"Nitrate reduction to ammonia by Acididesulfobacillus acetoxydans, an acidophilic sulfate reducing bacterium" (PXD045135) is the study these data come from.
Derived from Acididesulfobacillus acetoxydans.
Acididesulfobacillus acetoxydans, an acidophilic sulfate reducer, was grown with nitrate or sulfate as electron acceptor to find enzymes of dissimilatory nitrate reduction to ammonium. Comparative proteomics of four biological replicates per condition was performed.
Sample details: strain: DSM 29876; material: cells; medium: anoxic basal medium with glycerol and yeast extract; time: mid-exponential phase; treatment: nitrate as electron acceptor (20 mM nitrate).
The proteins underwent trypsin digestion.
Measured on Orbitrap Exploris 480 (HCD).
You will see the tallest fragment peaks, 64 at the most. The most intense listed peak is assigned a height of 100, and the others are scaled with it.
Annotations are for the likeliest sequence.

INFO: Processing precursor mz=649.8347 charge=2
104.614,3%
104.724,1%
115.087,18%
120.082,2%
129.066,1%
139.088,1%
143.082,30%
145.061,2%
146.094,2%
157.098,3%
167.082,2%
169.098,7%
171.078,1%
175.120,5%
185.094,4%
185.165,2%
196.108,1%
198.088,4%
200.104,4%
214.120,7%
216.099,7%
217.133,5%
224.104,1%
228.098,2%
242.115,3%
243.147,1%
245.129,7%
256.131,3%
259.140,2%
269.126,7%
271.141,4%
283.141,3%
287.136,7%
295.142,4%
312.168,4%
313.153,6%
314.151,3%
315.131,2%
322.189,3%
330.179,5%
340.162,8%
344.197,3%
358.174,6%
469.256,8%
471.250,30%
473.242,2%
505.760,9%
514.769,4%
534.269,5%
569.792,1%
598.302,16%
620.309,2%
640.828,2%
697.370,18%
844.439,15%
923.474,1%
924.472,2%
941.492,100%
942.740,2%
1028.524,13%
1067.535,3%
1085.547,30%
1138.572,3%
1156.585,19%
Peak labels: 175.120 is y1 +R, 322.189 is y2 +F, 469.256 is y3 +F, 598.302 is y4 +E, 697.370 is y5 +V, 844.439 is y6 +F, 941.492 is y7 +P, 471.250 is y7^2, 1028.524 is y8 +S, 514.769 is y8^2, 1085.547 is y9 +G, 1156.585 is y10 +A, 143.082 is b2 +AA, 214.120 is b3 +A, 271.141 is b4 +G, 358.174 is b5 +S, 923.474 is y7-H2O, 924.472 is y7-NH3, 505.760 is y8-H2O^2, 1067.535 is y9-H2O, 534.269 is y9-H2O^2, 1138.572 is y10-H2O, 569.792 is y10-H2O^2, 196.108 is b3-H2O, 340.162 is b5-H2O, 115.087 is a2, 243.147 is a4, 330.179 is a5, 640.828 is precursor-H2O^2, 129.066 is int. AG, 145.061 is int. GS, 157.098 is int. SP-CO, 167.082 is int. SP-H2O, 185.094 is int. SP, 198.088 is int. AGS-H2O, 200.104 is int. AAG, 216.099 is int. AGS, 217.133 is int. PF-CO, 224.104 is int. GSP-H2O, 242.115 is int. GSP, 245.129 is int. PF, 287.136 is int. AAGS, 313.153 is int. AGSP, 344.197 is int. PFV, 473.242 is int. PFVE, 620.309 is int. PFVEF, 120.082 is imm(F)
Peptide call: AAAGSPFVEFFR
Assignment confidence: near certain, 99%
Runners-up: none found
Error: +7.2 ppm
Share of listed intensity explained: 90%
From protein: NAD dependent epimerase/dehydratase family (DEACI_3474, A0A8S0VYI0)
Residues: 264-275
Organism: Acididesulfobacillus acetoxydans
Stretches of unproven order: none